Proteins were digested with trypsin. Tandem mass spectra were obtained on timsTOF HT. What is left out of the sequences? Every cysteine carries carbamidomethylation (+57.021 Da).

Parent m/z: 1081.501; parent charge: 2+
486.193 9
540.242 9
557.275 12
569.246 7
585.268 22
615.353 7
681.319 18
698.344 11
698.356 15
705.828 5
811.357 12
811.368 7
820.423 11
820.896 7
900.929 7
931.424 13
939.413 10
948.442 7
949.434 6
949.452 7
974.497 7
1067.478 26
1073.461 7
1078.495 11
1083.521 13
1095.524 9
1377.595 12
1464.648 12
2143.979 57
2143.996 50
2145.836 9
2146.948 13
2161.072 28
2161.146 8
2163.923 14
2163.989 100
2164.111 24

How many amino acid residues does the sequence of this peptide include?
Length: 19 residues.

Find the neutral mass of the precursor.
Neutral mass: 2160.987 Da; formula: (m/z − 1.00728) × 2.

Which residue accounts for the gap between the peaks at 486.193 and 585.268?
Gap of 99.075 observed, consistent with residue mass 99.068 for valine (V).

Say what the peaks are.
811.357	y6
939.413	y7 +Q
1067.478	y9 +GA
1377.595	y11 +YF
1464.648	y12 +S
931.424	y16^2+
486.193	b5
585.268	b6 +V
698.344	b7 +L
948.442	b9 +SY
1095.524	b10 +F
681.319	b7-NH3
1078.495	b10-NH3
949.452	b9 M+1

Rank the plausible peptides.
* DNANAVLSYFGAQSEEYQR | firm

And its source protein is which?
Tail sheath (A0AB39AIR5, Pseudomonas phage), residues 16 to 34.

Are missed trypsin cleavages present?
Missed cleavages: none.

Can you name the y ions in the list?
y6, y7, y9, y11, y12 and y16.

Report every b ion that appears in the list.
b5, b6, b7, b9 and b10.